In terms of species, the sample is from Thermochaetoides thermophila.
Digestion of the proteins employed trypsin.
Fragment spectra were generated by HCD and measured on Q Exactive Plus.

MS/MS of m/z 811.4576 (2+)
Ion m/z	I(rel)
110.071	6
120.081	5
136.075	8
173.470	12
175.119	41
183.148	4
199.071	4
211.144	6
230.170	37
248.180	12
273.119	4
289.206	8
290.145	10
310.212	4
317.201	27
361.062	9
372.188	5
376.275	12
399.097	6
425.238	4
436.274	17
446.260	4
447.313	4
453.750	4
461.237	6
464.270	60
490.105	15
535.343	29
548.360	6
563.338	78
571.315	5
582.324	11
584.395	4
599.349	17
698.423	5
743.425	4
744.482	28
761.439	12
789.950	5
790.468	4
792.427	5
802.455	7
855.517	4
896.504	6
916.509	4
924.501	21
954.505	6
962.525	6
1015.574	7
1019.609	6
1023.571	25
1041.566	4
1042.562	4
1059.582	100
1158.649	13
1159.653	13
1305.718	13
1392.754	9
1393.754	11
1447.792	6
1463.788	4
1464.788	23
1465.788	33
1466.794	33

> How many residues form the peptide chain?
It contains 12 residues.

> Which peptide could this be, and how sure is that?
(tmt)-SFVPTYVPIVN(deam)R
Match probability: 99%
Next best: -

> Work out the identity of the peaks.
immonium F = 120.081 | immonium Y = 136.075 | y1 = 175.119 | int PI-CO = 183.148 | int PI = 211.144 | cleaved tag = 230.170 | y2-NH3 = 273.119 | a1 = 289.206 | y2 = 290.145 | int VPI = 310.212 | b1 = 317.201 | y3-NH3 = 372.188 | int PIVN(deam) = 425.238 | a2 = 436.274 | b2-H2O = 446.260 | int VPTY = 461.237 | b2 = 464.270 | a3 = 535.343 | b3 = 563.338 | y10-NH3 2+ = 571.315 | y5-NH3 = 582.324 | y5 = 599.349 | y6 = 698.423 | b5-H2O = 743.425 | b5 = 761.439 | parent-H2O 2+ = 802.455 | a6 = 896.504 | b6 = 924.501 | y8 = 962.525 | b7 = 1023.571 | y9-H2O = 1041.566 | y9-NH3 = 1042.562 | y9 = 1059.582 | y10 = 1158.649 | y10 isotope = 1159.653 | y11 = 1305.718 | b11 = 1447.792

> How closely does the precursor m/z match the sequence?
The m/z calculates to 811.4612, so the error is -4.4 ppm.